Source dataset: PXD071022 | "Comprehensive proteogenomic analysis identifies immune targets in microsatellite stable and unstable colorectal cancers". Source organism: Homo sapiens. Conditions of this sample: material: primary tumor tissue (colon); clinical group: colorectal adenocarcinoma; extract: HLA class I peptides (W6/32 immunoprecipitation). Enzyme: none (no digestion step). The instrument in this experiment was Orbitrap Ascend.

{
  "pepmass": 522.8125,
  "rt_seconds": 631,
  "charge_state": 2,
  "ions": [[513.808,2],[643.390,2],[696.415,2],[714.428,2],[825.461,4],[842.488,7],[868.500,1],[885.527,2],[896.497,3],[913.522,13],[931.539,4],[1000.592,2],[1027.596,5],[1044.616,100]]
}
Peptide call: TRKEKAQAL
Posterior probability: 99%
Alternatives: none
Modifications: none | Formula: C44H81N15O14 | Bond coverage: 4 of 8 | Source protein: Proliferation marker protein Ki-67 (MKI67, P46013) | Location: 1821-1829 | Organism: Homo sapiens | Observed mass: 1043.610 Da | Residues whose order the peaks leave open: T1-K5
Peak labels: {"513.808": "prec-H2O++", "643.390": "b5", "696.415": "b6-H2O", "714.428": "b6", "825.461": "b7-NH3", "842.488": "b7", "885.527": "a8", "896.497": "b8-NH3", "913.522": "b8", "1044.616": "prec"}